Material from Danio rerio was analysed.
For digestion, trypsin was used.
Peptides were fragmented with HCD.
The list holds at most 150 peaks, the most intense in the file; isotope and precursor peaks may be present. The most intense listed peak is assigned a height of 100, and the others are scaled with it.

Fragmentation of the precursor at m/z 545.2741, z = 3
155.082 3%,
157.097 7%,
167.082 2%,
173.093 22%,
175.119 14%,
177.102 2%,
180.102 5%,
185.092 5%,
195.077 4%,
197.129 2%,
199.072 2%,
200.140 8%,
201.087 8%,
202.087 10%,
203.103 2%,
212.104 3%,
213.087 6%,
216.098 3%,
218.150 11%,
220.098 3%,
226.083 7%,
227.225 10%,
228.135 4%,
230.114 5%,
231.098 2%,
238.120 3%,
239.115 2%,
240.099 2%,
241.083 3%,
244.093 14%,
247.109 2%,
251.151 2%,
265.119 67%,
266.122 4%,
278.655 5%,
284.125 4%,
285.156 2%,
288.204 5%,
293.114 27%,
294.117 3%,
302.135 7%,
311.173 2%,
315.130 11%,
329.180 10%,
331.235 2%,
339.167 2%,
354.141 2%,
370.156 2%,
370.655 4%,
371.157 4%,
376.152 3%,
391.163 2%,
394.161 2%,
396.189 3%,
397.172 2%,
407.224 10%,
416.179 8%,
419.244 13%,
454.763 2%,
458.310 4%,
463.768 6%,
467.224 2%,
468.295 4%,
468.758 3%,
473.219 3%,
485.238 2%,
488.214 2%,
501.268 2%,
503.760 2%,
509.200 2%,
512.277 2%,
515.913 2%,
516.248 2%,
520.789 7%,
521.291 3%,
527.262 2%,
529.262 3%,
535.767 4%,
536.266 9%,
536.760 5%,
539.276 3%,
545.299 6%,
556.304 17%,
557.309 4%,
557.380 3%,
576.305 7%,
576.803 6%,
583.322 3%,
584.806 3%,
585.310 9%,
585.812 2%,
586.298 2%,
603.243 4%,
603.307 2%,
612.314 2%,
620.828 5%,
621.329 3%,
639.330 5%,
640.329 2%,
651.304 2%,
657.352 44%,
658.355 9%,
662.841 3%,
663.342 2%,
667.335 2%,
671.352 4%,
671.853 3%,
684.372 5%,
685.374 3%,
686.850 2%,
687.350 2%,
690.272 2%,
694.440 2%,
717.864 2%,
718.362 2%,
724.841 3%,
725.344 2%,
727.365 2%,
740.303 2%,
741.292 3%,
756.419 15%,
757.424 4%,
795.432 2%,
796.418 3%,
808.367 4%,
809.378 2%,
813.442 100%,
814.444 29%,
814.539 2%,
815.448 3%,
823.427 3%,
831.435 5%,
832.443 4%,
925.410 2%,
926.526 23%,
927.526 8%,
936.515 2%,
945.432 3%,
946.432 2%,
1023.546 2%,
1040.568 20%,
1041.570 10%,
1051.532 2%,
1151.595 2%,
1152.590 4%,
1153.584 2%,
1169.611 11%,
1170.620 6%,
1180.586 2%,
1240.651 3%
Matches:
1. YETAENLGVTHMLR: 0.99
Chemical formula: C70H112N20O23S
Explained intensity: 73%
Backbone bonds with an ion: 12 of 13
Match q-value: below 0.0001
Observed mass: 1632.800 Da
Fragment matches: internal TA-H2O 155.082 | internal GV 157.097 | internal TA 173.093 | y1 175.119 | internal NL-CO 200.140 | internal AE 201.087 | internal ET-CO 203.103 | internal ET-H2O 213.087 | internal EN-CO 216.098 | internal EN-H2O 226.083 | internal NL 228.135 | internal ET 231.098 | internal TH 239.115 | internal EN 244.093 | a2 265.119 | a2 isotope 266.122 | y4(2+) 278.655 | internal ETA-H2O 284.125 | internal NLG 285.156 | y2 288.204 | b2 293.114 | b2 isotope 294.117 | internal ETA 302.135 | internal AEN 315.130 | y5(2+) 329.180 | internal THM 370.156 | b3-H2O 376.152 | b3 394.161 | y7(2+) 407.224 | internal TAEN 416.179 | y3 419.244 | y8-H2O(2+) 454.763 | y8(2+) 463.768 | y9-NH3(2+) 512.277 | y9(2+) 520.789 | y9(2+) isotope 521.291 | y4 556.304 | y4 isotope 557.309 | y10-H2O(2+) 576.305 | y10-H2O(2+) isotope 576.803 | y10(2+) 585.310 | y10(2+) isotope 585.812 | y11-NH3(2+) 612.314 | y11(2+) 620.828 | y11(2+) isotope 621.329 | y5 657.352 | y5 isotope 658.355 | y12-NH3(2+) 662.841 | y12-NH3(2+) isotope 663.342 | y12(2+) 671.352 | y12(2+) isotope 671.853 | b6-H2O 690.272 | y13-NH3(2+) 727.365 | y6 756.419 | y6 isotope 757.424 | y7-H2O 795.432 | y7-NH3 796.418 | y7 813.442 | y7 isotope 814.444 | y7 2nd isotope 815.448 | y8 926.526 | y8 isotope 927.526 | y9-NH3 1023.546 | y9 1040.568 | y9 isotope 1041.570 | y10-H2O 1151.595 | y10-NH3 1152.590 | y10-NH3 isotope 1153.584 | y10 1169.611 | y10 isotope 1170.620 | y11 1240.651